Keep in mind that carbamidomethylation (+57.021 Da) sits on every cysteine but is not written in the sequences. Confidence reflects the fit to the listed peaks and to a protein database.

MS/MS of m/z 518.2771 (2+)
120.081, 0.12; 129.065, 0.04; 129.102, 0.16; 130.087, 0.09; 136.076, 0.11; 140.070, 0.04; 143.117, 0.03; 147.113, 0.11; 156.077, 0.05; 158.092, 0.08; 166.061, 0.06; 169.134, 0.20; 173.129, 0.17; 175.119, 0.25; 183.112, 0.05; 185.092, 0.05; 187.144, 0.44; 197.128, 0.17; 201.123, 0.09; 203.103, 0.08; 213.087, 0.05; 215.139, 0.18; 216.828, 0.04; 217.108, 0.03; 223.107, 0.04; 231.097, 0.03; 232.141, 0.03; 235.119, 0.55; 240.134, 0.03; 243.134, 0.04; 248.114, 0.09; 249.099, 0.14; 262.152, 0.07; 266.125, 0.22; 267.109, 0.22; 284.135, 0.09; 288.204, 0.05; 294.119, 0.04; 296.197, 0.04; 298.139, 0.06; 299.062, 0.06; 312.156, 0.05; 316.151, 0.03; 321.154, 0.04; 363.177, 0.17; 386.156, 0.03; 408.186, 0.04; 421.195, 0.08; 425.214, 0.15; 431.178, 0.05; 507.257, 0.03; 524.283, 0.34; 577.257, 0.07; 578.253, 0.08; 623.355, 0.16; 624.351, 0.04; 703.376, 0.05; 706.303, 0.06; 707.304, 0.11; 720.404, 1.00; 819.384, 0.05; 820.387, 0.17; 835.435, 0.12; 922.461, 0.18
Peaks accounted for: 175.119 (y1), 425.214 (y3), 524.283 (y4), 623.355 (y5), 720.404 (y6), 835.435 (y7), 922.461 (y8), 201.123 (b2), 316.151 (b3), 158.092 (y1-NH3), 321.154 (y2-NH3), 408.186 (y3-NH3), 507.257 (y4-NH3), 703.376 (y6-NH3), 183.112 (b2-H2O), 298.139 (b3-H2O), 173.129 (a2), 296.197 (internal-PVV), 312.156 (internal-DPV), 136.076 (imm(Y))
Interpretation: ISDPVVSYR
Confidence: confident, 99%
Modifications: none
Molecular formula: C46H74N12O15
Error: -0.0 ppm
Share of listed intensity explained: 40%
Protein match: Elongation factor 2 (COT3, A0A8H4IDG8)
Residues: 552-560
Taxon: Aspergillus fumigatus
Residues whose order the peaks leave open: S7-Y8

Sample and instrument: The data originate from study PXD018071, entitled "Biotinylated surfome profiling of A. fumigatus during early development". The analysed material came from Aspergillus fumigatus CEA10. Experimental condition: strain: CEA10; extract: SDS buffer extract. Proteins were proteolysed with trypsin. MS used: Q Exactive HF.